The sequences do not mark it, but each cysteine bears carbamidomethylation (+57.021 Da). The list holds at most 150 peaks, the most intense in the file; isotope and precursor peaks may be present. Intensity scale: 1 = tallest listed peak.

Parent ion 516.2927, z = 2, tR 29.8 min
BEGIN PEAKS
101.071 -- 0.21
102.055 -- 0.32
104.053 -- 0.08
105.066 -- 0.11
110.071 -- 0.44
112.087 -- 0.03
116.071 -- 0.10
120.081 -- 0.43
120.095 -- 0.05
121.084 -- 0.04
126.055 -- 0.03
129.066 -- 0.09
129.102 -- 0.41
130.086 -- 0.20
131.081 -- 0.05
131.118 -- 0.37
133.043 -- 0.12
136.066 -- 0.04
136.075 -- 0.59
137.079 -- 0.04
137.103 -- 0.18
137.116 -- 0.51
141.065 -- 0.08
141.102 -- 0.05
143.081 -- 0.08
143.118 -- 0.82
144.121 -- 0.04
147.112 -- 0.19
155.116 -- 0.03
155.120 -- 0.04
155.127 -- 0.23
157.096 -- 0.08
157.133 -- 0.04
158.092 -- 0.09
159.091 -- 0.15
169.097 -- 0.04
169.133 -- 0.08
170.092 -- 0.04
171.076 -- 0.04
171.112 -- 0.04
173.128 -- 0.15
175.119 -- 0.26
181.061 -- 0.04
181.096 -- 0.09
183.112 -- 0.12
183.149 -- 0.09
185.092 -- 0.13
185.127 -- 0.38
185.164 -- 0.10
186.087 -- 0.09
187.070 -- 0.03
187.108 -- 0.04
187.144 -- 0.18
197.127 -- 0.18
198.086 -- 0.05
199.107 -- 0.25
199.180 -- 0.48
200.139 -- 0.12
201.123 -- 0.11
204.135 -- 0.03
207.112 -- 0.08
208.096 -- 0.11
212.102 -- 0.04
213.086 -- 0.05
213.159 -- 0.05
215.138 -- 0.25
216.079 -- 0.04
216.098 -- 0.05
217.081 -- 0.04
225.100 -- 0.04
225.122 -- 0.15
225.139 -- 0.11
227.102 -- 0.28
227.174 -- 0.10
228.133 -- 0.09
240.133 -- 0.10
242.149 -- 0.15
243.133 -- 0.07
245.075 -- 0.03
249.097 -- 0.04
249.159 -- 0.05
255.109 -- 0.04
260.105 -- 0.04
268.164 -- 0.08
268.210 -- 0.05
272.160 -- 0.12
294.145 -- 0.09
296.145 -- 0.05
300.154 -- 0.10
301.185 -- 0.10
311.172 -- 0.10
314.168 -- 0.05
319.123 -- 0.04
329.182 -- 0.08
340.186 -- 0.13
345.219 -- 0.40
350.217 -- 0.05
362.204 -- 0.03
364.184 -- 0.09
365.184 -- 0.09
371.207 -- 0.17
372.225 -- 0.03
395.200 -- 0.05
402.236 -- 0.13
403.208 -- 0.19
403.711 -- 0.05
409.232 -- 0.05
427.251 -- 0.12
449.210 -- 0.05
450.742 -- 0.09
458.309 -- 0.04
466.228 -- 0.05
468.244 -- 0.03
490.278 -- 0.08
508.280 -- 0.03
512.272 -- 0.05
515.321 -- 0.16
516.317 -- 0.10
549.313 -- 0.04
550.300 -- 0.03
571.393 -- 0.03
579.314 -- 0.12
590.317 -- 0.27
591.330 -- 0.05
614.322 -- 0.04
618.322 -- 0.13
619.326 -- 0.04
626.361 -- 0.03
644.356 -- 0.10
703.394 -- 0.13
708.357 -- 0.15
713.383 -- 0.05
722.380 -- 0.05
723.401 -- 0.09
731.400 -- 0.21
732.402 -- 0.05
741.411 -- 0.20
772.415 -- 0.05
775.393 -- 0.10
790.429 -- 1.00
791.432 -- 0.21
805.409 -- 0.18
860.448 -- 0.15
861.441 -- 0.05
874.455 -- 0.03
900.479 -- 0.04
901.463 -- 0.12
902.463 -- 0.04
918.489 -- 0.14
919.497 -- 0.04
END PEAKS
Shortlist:
* IQSIYLER[Label:13C(6)15N(4)], 99%
PTMs: a heavy SILAC label on R8
Theoretical neutral mass: 1030.5687 Da
Explained intensity: 24%
Bonds covered: 7 of 7
Protein's organism: Homo sapiens
Neutral mass: 1030.571 Da
Order not shown by the fragments: none
Peak assignments:
ion	m/z
Q immonium	101.071
E immonium	102.055
Y immonium	136.075
Y immonium isotope	137.079
y1	185.127
b2-NH3	225.122
b2	242.149
a3	301.185
b3-H2O	311.172
y2	314.168
b3	329.182
int(SIY)	364.184
y3	427.251
y7-H2O^2	450.742
y4	590.317
y5	703.394
y6-H2O	772.415
y6	790.429
y6 isotope	791.432
y7-H2O	900.479
y7-NH3	901.463
y7-NH3 isotope	902.463
y7	918.489
y7 isotope	919.497

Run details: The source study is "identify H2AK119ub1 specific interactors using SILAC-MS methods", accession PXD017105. The sample material stems from Homo sapiens. The peptides result from digestion with trypsin. MS instrument: Q Exactive | fragmentation: HCD.